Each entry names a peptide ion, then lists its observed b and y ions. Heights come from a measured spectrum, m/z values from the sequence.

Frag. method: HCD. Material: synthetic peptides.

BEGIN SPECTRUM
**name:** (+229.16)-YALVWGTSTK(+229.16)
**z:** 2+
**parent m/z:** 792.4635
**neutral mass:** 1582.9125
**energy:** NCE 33
m/z,int [%],ion
376.2757,22,y1
393.2336,41,b1
464.2707,66,b2
477.3234,15,y2
564.3555,25,y3
577.3547,100,b3
665.4031,18,y4
676.4232,98,b4
722.4246,72,y5
862.5024,24,b5
908.5039,99,y6
919.5239,12,b6
1007.5723,43,y7
1020.5716,9,b7
1107.6036,5,b8
1120.6564,23,y8
1191.6935,26,y9
1208.6512,1,b9
END SPECTRUM

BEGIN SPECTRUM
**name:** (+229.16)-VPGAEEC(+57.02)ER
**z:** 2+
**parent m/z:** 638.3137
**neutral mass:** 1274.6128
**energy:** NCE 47
m/z,int [%],ion
175.1190,100,y1
304.1616,14,y2
329.2386,89,b1
464.1922,35,y3
474.1980,2,y8++
483.3128,16,b3
554.3500,21,b4
593.2348,28,y4
683.3926,18,b5
722.2774,6,y5
793.3145,6,y6
812.4351,7,b6
850.3359,29,y7
947.3887,92,y8
END SPECTRUM

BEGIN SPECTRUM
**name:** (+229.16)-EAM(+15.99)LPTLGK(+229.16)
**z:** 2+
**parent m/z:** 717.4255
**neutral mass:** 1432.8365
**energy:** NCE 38
m/z,int [%],ion
359.2128,55,b1
372.7445,4,y5++
376.2757,21,y1
430.2499,45,b2
433.2972,45,y2
546.3813,23,y3
577.2853,30,b3
647.4290,10,y4
690.3694,15,b4
744.4817,100,y5
857.5658,13,y6
888.4698,2,b6
1001.5539,2,b7
1004.6012,1,y7
1075.6383,2,y8
END SPECTRUM

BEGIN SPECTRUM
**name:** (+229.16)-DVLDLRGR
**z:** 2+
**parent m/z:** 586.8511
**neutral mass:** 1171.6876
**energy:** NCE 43
m/z,int [%],ion
175.1190,36,y1
232.1404,32,y2
251.1664,8,y4++
345.1971,79,b1
388.2415,1,y3
414.7561,2,y7++
444.2656,51,b2
471.2845,3,b6++
499.7953,2,b7++
501.3256,16,y4
557.3496,27,b3
616.3525,2,y5
672.3766,100,b4
729.4366,1,y6
785.4606,7,b5
828.5050,3,y7
END SPECTRUM

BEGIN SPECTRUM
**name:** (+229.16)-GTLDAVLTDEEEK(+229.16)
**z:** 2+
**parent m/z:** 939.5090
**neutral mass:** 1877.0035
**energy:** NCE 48
m/z,int [%],ion
287.1917,22,b1
376.2757,18,y1
388.2393,28,b2
501.3234,11,b3
505.3183,7,y2
616.3503,100,b4
634.3609,4,y3
687.3875,27,b5
763.4035,3,y4
786.4559,9,b6
899.5400,2,b7
979.4781,1,y6
END SPECTRUM

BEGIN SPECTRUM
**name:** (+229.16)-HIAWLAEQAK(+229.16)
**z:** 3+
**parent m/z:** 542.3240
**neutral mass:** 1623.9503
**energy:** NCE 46
m/z,int [%],ion
184.1182,2,b1++
240.6602,8,b2++
276.1788,7,b3++
367.2291,91,b1
369.2184,11,b4++
376.2757,49,y1
425.7605,7,b5++
447.3128,45,y2
480.3132,57,b2
551.3503,100,b3
575.3714,15,y3
704.4140,8,y4
737.4296,21,b4
775.4511,8,y5
850.5137,3,b5
888.5352,1,y6
921.5508,1,b6
END SPECTRUM

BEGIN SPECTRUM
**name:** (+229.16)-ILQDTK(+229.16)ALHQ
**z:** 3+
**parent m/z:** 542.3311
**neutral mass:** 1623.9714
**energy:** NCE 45
m/z,int [%],ion
147.0764,3,y1
284.1353,23,y2
343.2543,60,b1
397.2194,1,y3
456.3383,47,b2
579.3683,100,b6++
584.3969,17,b3
614.8869,73,b7++
671.4290,13,b8++
699.4238,28,b4
800.4716,5,b5
1157.7294,2,b6
END SPECTRUM

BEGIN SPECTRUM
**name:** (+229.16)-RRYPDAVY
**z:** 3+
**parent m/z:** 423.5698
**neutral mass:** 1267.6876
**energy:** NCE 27
m/z,int [%],ion
182.0812,68,y1
271.6898,3,b2++
281.1496,4,y2
353.2215,3,b3++
459.2614,100,b5++
494.7799,89,b6++
544.3141,77,b7++
END SPECTRUM

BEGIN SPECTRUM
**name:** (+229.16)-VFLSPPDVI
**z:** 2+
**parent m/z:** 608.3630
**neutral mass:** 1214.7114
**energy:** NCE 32
m/z,int [%],ion
132.1019,4,y1
231.1703,8,y2
329.2386,7,b1
443.2500,4,y4
476.3070,10,b2
540.3028,28,y5
589.3911,28,b3
676.4232,100,b4
985.5556,43,b7
1084.6240,5,b8
END SPECTRUM